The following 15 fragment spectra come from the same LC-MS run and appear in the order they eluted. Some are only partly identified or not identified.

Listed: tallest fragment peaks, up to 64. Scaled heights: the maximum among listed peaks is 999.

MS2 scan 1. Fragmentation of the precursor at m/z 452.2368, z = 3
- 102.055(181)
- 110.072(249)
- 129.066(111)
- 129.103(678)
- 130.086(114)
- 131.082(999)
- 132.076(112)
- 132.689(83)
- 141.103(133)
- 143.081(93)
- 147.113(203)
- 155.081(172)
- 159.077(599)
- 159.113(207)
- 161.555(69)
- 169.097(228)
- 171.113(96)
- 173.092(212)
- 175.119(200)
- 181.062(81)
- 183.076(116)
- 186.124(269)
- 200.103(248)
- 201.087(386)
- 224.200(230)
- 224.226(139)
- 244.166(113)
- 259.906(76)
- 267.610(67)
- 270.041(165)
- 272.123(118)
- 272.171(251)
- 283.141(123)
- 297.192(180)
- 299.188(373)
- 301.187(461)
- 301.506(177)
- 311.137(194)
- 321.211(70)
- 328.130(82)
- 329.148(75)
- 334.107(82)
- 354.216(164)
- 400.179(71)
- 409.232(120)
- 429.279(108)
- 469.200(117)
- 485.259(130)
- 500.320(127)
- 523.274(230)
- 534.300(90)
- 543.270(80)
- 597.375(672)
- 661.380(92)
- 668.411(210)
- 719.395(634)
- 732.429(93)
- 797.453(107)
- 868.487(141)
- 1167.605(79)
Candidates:
  SAEAGAAEAPAK[Carbamidomethyl]PK [65%]
Ion assignments:
131.08  a2+
129.10  y1-H2O+
597.38  y5+
159.08  b2+
299.19  y5++
200.10  internal AGA
668.41  y6+
147.11  y1+
102.06  imm E
354.22  internal PAK[Carbamidomethyl]
868.49  y8+
500.32  y4+
272.12  internal AEA
469.20  b6-H2O+
130.09  y1-NH3+
244.17  y2+
429.28  y3+
797.45  y7+
534.30  y11++
329.15  internal AEAG

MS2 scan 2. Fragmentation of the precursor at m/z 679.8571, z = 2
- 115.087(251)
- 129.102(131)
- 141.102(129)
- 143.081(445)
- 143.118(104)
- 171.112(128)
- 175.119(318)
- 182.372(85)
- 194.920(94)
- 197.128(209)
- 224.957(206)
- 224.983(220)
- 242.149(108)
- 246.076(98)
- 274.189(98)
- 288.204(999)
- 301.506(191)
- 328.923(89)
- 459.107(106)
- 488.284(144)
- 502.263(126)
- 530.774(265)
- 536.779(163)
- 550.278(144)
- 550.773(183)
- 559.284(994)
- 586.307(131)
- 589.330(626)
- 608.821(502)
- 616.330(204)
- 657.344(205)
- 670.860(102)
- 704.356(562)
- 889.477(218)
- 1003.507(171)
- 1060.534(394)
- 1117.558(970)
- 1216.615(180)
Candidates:
  AAVGGNK[Carbamidomethyl]DTAEIR [75%]
Ion assignments:
288.20  y2+
559.28  y10++
1117.56  y10+
589.33  y5+
704.36  y6+
608.82  y11++
143.08  b2+
1060.53  y9+
175.12  y1+
530.77  y9++
115.09  a2+
889.48  y7+
550.77  y10-NH3++
1216.62  y11+
1003.51  y8+
550.28  y10-H2O++
488.28  y4+
171.11  internal AV
502.26  y8++
242.15  b3+
143.12  internal AV-CO
670.86  prec-H2O++

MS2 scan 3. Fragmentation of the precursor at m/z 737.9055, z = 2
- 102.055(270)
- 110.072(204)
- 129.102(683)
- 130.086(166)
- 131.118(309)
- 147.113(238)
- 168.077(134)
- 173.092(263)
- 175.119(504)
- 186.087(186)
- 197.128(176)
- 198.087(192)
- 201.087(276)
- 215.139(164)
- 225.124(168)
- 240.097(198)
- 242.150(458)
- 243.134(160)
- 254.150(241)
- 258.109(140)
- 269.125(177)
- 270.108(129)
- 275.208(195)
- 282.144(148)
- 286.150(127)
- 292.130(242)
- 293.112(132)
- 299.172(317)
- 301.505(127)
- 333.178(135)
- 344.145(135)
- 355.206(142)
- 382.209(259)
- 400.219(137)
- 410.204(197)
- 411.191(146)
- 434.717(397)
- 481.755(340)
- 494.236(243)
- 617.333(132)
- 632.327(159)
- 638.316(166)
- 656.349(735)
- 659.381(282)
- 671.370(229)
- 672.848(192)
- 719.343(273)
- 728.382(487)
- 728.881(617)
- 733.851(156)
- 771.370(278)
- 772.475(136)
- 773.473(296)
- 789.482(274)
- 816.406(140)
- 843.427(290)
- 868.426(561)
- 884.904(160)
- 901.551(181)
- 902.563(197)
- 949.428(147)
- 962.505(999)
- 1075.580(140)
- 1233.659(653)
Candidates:
  IQGTIPH[Carbamidomethyl]PIQGEK [60%]
  IQGTIPHPIQGE[Carbamidomethyl]K [5%]
Too few site-determining ions to place the modification firmly.
Ion assignments (best match):
962.51  y8+
129.10  y1-H2O+
1233.66  y11+
242.15  b2+
481.76  y8++
299.17  b3+
102.06  imm E
382.21  b4-H2O+
147.11  y1+
671.37  y6+
110.07  imm H
672.85  y12-NH3++
225.12  b2-NH3+
130.09  y1-NH3+
282.14  b3-NH3+
1075.58  y9+
400.22  b4+
333.18  y3+
617.33  y11++

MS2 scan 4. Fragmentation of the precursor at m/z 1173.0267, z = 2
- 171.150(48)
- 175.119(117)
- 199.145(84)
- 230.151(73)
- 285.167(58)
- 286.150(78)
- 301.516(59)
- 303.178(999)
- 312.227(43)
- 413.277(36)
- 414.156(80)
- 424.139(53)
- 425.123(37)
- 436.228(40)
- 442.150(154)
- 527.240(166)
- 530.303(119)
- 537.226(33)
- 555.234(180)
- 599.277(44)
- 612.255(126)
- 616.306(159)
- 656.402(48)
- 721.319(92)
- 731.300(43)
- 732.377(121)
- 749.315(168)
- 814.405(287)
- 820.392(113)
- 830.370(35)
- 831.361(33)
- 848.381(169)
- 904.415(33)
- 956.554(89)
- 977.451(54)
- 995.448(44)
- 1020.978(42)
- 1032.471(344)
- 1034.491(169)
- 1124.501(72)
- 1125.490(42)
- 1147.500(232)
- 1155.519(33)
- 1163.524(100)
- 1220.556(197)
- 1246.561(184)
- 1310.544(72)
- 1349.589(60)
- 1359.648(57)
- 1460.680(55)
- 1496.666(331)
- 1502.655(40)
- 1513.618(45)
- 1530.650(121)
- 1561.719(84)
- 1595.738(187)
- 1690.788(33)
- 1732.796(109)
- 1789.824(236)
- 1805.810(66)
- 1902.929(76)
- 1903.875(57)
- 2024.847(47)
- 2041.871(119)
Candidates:
  C[Carbamidomethyl]GSHLGHVFEGEGYPTPTDQR as its M+1 isotope [99%]
Ion assignments:
303.18  y2+
1496.67  y13+
814.41  y7+
1789.82  y16+
1220.56  y11+
1595.74  y14+
555.23  b5+
848.38  b8+
1034.49  y9+
749.32  b7+
527.24  a5+
616.31  y5+
442.15  b4+
612.26  b6+
1530.65  b14+
2041.87  b19+
175.12  y1+
820.39  a8+
1732.80  y15+
1163.52  y10+
721.32  a7+
414.16  a4+
286.15  y2-NH3+
1124.50  b10+
1310.54  b12+
1349.59  y12+
285.17  y2-H2O+
424.14  b4-H2O+
995.45  b9+
599.28  y5-NH3+
731.30  b7-H2O+
1502.66  a14+
830.37  b8-H2O+
537.23  b5-H2O+

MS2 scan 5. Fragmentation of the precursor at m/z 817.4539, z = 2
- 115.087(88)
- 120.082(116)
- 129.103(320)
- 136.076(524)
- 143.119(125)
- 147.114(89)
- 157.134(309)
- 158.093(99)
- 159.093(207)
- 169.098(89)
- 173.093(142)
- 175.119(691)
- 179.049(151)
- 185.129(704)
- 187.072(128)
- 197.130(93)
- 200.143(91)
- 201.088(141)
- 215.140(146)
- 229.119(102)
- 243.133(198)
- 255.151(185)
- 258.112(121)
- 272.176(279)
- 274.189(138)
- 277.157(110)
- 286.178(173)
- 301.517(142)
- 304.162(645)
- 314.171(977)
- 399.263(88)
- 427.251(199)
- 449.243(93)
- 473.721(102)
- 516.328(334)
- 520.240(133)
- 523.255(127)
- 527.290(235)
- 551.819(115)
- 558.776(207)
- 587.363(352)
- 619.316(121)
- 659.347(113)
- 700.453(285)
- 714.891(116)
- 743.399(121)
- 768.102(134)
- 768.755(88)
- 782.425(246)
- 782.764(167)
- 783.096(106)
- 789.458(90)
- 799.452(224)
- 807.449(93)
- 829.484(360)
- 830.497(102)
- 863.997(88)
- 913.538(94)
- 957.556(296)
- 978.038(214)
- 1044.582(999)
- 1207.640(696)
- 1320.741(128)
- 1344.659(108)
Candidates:
  LAELYSQELAGK[Carbamidomethyl]VR [75%]
Ion assignments:
1044.58  y9+
314.17  b3+
185.13  b2+
1207.64  y10+
175.12  y1+
136.08  imm Y
829.48  y7+
587.36  y5+
516.33  y4+
157.13  a2+
957.56  y8+
700.45  y6+
427.25  b4+
243.13  internal EL
286.18  a3+
215.14  internal EL-CO
173.09  internal AE-CO
201.09  internal AE
274.19  y2+
1320.74  y11+
258.11  internal QE
659.35  b6-H2O+
277.16  internal LY
158.09  y1-NH3+
399.26  a4+

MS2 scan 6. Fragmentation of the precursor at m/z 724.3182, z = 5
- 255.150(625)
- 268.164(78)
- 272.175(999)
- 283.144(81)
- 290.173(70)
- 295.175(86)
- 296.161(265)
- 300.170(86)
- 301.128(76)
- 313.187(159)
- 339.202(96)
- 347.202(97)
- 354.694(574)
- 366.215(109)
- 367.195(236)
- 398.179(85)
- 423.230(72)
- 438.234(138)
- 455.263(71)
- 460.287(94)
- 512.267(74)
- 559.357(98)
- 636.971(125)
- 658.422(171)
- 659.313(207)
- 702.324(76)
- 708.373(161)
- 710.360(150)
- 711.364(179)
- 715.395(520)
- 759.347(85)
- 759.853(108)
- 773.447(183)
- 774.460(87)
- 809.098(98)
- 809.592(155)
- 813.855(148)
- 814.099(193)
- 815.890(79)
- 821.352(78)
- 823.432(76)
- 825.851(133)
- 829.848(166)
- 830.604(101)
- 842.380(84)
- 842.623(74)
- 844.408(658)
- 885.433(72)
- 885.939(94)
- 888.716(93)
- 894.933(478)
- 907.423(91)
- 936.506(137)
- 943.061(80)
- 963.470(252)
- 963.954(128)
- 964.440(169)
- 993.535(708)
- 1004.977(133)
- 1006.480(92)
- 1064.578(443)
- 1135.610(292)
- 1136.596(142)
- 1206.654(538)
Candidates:
  WISSNHYDC[Carbamidomethyl]SYEM[Oxidation]HTGLAEMYVTDERFTR as its M+3 isotope [85%]
Ion assignments:
272.18  a2+
844.41  y14++
354.69  y5++
894.93  y15++
963.47  y16++
659.31  y10++
708.37  y5+
759.85  y12++ M+1
885.94  y15-H2O++
1006.48  y8-NH3+
907.42  y7-NH3+
300.17  b2+
759.35  y12++
815.89  y13++
512.27  y8++
423.23  y3+
290.17  y4++

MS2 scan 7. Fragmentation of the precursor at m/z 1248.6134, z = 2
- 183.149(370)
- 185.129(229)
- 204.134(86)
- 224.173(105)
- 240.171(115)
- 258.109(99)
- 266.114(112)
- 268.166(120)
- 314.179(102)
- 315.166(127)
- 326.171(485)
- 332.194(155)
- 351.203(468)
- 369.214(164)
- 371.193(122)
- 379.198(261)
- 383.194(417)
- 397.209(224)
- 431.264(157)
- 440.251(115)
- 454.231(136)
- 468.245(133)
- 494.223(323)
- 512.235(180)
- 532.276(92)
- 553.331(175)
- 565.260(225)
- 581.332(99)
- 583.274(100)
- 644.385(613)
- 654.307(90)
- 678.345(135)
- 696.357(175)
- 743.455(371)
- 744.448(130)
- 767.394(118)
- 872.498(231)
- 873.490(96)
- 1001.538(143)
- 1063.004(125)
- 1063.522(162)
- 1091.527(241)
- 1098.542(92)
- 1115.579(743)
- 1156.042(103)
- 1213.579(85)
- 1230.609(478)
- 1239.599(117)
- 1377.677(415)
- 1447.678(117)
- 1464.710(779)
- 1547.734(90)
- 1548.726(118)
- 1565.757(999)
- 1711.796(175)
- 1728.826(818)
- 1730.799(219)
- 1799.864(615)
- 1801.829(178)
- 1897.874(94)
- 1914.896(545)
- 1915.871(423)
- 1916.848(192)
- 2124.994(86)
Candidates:
  LAEGPIDAYTSFDNEEVGRVQGK as its M+1 isotope [99%]
Ion assignments:
1565.76  y14+
1728.83  y15+
1464.71  y13+
1115.58  y10+
1799.86  y16+
644.39  y6+
1914.90  y17+
326.17  internal PID
1230.61  y11+
383.19  internal GPID
1377.68  y12+
743.46  y7+
1091.53  y20++
872.50  y8+
185.13  b2+
397.21  internal EGPI
696.36  b7+
553.33  a6+
1711.80  y15-NH3+
431.26  y4+
332.19  y3+
1001.54  y9+
678.35  b7-H2O+
468.25  b5+
315.17  y3-NH3+
371.19  b4+
268.17  internal GPI
1548.73  y14-NH3+
767.39  b8+
1447.68  y13-NH3+
1239.60  prec-NH3++
440.25  a5+
1156.04  y21++
258.11  internal AEG
581.33  b6+
1897.87  y17-NH3+
1547.73  y14-H2O+
204.13  y2+
1213.58  y11-NH3+

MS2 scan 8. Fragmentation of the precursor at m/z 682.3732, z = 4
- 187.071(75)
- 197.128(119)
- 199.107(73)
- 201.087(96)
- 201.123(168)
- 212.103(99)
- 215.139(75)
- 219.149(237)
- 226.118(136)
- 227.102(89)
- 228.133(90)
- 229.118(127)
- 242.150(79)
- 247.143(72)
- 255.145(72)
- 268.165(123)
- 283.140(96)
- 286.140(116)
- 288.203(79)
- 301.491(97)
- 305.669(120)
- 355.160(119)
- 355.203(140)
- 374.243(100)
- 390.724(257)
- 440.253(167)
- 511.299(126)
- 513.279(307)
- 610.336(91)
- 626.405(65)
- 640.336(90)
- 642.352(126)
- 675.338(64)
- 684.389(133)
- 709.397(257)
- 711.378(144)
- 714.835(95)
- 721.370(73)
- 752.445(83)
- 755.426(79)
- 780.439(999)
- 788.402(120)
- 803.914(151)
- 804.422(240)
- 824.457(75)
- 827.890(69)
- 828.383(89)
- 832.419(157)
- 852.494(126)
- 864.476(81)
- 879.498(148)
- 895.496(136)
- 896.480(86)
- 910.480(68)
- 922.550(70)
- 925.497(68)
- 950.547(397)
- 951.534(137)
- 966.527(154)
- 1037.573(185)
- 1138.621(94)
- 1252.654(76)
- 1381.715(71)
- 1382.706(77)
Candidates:
  [Carbamidomethyl]-RIGEPVAVALGPGAENTAAALAEHGAVK [70%]
Ion assignments:
780.44  b7+
950.55  b9+
513.28  b4+
390.72  b7++
709.40  b6+
804.42  y17++ M+1
1037.57  y11+
440.25  b8++
832.42  y18++
966.53  y10+
803.91  y17++
879.50  b8+
711.38  y7+
355.20  b6++
895.50  y9+
226.12  internal PGA
511.30  y5+
268.17  internal PVA
305.67  b5++
355.16  internal PGAE
197.13  internal PV
374.24  y4+
212.10  internal GPG
201.09  internal AE
283.14  internal GPGA
1138.62  y12+
610.34  b5+
228.13  internal GAV
640.34  y6+
227.10  internal EP
752.45  a7+
242.15  internal AVA
1252.65  y13+
824.46  y8+
187.07  internal GE
199.11  internal EP-CO
1381.72  y14+
922.55  a9+

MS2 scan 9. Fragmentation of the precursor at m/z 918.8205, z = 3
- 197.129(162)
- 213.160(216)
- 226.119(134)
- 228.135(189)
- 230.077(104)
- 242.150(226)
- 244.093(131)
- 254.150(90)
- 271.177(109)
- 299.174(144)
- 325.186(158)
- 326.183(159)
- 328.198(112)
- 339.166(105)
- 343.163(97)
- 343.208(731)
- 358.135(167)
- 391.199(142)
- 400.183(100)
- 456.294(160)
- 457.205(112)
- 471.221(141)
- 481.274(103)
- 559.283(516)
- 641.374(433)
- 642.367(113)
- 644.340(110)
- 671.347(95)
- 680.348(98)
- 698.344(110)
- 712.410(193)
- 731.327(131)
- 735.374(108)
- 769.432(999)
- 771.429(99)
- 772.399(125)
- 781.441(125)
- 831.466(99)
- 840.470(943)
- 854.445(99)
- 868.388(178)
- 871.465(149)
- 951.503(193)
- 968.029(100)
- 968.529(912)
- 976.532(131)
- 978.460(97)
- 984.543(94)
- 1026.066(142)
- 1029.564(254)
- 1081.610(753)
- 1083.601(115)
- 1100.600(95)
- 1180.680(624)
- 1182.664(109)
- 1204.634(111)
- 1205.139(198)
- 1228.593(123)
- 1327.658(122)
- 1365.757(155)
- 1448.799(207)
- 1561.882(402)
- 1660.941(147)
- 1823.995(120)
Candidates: unassigned

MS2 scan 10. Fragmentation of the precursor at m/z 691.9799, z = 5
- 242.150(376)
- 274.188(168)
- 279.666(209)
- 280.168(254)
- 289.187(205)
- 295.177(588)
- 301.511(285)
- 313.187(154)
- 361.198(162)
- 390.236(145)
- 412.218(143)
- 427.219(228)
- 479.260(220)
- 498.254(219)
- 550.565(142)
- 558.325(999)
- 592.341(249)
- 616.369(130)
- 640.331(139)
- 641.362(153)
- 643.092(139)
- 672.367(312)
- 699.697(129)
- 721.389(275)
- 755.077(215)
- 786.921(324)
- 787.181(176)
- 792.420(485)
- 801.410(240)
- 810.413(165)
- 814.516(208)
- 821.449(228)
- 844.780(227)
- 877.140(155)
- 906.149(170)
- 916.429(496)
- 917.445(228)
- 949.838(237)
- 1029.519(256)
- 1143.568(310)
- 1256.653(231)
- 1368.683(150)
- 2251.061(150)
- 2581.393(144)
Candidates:
  QIAPSLEAIAAEHGDKIQVVKLNIDENPATAAK as its M+1 isotope [90%]
Ion assignments:
558.33  y6+
295.18  b3-H2O+
916.43  y9+
792.42  b8-H2O+
242.15  b2+
672.37  y7+
1143.57  y11+
721.39  b7-H2O+
1029.52  y10+
280.17  y6++ M+1
592.34  b6-H2O+
801.41  y8+
1256.65  y12+
427.22  internal PSLE
844.78  y24+++
479.26  b5-H2O+
498.25  internal PSLEA
279.67  y6++
289.19  y3+
313.19  b3+
390.24  y4+
412.22  internal PATAA

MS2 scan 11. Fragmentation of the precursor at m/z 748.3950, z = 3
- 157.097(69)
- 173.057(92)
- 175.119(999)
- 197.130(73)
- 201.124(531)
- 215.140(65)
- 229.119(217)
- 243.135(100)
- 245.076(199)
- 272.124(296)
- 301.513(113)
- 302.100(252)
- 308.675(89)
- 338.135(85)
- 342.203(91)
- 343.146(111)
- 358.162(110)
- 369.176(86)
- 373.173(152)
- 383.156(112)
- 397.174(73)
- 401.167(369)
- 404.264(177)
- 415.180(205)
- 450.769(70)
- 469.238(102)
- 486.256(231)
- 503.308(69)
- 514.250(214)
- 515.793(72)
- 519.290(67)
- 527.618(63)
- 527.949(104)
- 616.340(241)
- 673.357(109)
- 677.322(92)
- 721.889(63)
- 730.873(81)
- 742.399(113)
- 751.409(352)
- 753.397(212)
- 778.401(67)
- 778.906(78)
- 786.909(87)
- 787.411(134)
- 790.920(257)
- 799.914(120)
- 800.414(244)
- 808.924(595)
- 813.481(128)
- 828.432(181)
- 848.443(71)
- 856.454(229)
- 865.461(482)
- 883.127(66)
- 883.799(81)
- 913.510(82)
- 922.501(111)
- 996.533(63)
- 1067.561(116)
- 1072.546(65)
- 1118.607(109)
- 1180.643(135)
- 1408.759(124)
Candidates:
  VGDEIIN[Deamidated]GTIAERLEEATRR [99%]
Ion assignments:
175.12  y1+
808.92  y14++
201.12  internal IN[Deamidated]-CO
865.46  y15++
401.17  b4+
751.41  y13++
272.12  b3+
302.10  internal GDE
800.41  y14-NH3++
486.26  a5+
856.45  y7-H2O+
229.12  internal IN[Deamidated]
514.25  b5+
415.18  internal GDEI
245.08  internal DE
373.17  a4+
799.91  y14-H2O++
742.40  prec-H2O+++
383.16  b4-H2O+
358.16  internal DEI
243.14  internal EI
173.06  internal GD
342.20  internal IIN[Deamidated]
197.13  internal TI-H2O
515.79  y8++
503.31  y4+
157.10  b2+
1072.55  y19++
215.14  internal TI

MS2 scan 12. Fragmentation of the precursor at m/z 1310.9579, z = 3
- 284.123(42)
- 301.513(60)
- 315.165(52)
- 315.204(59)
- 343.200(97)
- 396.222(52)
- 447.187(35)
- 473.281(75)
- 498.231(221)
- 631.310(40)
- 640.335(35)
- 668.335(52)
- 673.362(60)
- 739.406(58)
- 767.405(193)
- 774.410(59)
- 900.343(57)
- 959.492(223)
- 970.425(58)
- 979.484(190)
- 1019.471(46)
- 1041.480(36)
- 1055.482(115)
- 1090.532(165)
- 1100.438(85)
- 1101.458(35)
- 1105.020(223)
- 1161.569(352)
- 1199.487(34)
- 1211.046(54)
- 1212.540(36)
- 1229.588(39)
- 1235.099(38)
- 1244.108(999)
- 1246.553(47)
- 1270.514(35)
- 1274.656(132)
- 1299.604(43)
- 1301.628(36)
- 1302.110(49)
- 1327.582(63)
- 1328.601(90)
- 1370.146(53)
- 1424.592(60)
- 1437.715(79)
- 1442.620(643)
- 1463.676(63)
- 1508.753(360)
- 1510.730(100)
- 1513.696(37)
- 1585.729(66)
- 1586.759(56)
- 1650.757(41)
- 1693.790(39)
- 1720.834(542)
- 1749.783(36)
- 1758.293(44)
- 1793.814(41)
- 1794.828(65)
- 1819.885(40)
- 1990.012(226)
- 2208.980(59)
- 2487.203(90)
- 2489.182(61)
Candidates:
  TAAVAESEGSTWHDPREDGLVPDAYIAMGQTAENLAR as its M+2 isotope [99%]
Ion assignments:
1244.11  y23++
1442.62  b14+
1720.83  y16+
1508.75  y14+
1161.57  y11+
1990.01  y19+
959.49  y9+
1105.02  b21++
498.23  internal DPRE
1090.53  y10+
1274.66  y12+
1055.48  b20++
343.20  b4+
2487.20  y23+
1437.72  y13+
473.28  y4+
1585.73  y29++
1327.58  b13+
1424.59  b14-H2O+
673.36  y6+
315.20  a4+
774.41  y7+
2208.98  b21+
970.43  b18++
1211.05  b23++
1370.15  y25++
396.22  b5-H2O+
668.34  internal PREDGL
1246.55  b24++
1758.29  y32++
284.12  internal PDA
1793.81  y33++
631.31  internal PDAYIA
1819.89  y17+
1693.79  y31++
1235.10  y23-H2O++
1513.70  y27++
1749.78  y32-NH3++
1301.63  y24++
447.19  internal PDAY

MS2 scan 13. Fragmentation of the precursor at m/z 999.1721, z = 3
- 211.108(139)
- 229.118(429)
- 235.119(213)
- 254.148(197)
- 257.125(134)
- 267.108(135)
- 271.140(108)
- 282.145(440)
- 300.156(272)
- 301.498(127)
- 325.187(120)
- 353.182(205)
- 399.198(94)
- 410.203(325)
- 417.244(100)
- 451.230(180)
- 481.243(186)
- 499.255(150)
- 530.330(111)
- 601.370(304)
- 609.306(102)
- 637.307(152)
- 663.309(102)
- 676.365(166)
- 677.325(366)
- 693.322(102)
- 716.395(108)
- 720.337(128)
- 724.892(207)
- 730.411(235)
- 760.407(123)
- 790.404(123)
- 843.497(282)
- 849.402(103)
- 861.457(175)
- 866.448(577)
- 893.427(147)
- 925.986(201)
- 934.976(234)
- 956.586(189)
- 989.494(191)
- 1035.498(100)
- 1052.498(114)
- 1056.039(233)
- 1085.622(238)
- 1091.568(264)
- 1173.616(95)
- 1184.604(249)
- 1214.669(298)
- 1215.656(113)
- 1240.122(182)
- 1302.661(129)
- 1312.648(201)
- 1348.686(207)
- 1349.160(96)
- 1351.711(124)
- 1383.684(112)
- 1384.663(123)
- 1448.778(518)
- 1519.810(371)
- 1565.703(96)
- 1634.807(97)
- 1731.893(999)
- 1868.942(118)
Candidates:
  EVAAGAQWALEHPDAPHEELLEALIER as its M+1 isotope [99%]
Ion assignments:
1731.89  y15+
866.45  y15++
1448.78  y12+
282.15  b3-H2O+
229.12  b2+
1519.81  y13+
410.20  b5-H2O+
601.37  y5+
1214.67  y10+
843.50  y7+
300.16  b3+
1091.57  y19++
1184.60  y20++
1085.62  y9+
730.41  y6+
934.98  y16++
1056.04  y18++
235.12  internal HP
724.89  y12++
353.18  b4-H2O+
925.99  y16-H2O++
1312.65  y23++
956.59  y8+
481.24  b6-H2O+
1240.12  y21-NH3++
451.23  internal ALEH
676.37  y11++
499.26  b6+
211.11  b2-H2O+
267.11  internal EH
257.13  internal GAQ
1351.71  y11+
760.41  y13++
1868.94  y16+
1383.68  y25++
530.33  y4+
271.14  internal AAGA
609.31  b7-H2O+
417.24  y3+
1634.81  y14+

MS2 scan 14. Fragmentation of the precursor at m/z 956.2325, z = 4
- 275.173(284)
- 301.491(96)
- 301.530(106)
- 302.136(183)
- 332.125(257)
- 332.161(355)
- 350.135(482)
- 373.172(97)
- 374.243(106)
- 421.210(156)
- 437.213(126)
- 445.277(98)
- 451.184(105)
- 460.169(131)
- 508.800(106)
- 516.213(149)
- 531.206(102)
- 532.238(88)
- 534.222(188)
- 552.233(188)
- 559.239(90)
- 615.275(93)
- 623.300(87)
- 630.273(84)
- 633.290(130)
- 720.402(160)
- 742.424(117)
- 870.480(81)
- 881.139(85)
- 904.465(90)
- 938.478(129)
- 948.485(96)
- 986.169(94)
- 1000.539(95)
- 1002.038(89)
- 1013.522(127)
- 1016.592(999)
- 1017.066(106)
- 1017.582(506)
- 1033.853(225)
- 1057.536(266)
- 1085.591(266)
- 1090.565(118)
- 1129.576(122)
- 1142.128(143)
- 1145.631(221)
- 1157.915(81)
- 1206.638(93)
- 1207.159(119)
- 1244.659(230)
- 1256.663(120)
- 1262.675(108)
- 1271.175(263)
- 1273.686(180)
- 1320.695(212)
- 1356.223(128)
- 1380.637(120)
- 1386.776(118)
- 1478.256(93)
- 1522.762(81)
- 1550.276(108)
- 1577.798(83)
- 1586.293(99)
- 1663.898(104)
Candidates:
  TTFSDVAGSDEAVEELHEIKEFLQEPAKFQAVGAK as its M+1 isotope [99%]
Ion assignments:
1016.59  y10+
350.14  internal FSD
332.16  b3-H2O+
275.17  y3+
1057.54  y29+++
1085.59  y19++
1271.18  y22++
332.13  internal FSD-H2O
1033.85  y28+++
1145.63  y11+
1320.70  y23++
552.23  b5+
534.22  b5-H2O+
302.14  internal SDV
1273.69  y12+
720.40  y7+
1142.13  y20++
633.29  b6-H2O+
1356.22  y24++
1256.66  y12-NH3+
1090.57  y30+++
1386.78  y13+
1550.28  y28++
1262.68  y22-NH3++
1017.07  y18++
374.24  y4+
508.80  y10++
451.18  internal TFSD
445.28  y5+
373.17  internal SDVA
1206.64  y21++
1478.26  y26++
1157.92  y32+++

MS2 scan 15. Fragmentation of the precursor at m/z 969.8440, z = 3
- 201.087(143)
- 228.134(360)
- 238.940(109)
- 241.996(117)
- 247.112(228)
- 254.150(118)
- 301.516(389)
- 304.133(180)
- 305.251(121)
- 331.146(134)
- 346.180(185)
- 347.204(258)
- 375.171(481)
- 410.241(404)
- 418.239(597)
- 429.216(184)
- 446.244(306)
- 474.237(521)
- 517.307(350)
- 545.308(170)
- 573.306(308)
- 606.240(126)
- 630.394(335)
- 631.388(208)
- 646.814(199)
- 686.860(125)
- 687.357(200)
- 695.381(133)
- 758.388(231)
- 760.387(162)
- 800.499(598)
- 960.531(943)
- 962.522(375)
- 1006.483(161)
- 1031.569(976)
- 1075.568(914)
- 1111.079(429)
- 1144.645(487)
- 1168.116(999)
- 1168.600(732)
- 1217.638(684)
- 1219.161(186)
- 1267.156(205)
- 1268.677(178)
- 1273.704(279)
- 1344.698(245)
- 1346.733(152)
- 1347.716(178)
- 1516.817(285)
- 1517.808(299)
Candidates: unidentified

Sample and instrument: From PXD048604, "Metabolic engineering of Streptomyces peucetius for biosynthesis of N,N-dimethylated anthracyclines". The sample material stems from Streptomyces peucetius subsp. caesius. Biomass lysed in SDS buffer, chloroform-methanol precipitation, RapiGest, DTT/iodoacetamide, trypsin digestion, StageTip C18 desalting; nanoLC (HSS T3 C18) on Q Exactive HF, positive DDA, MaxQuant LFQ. Digestion of the proteins employed trypsin. Peptides were fragmented with HCD and the spectra were recorded on Q Exactive HF.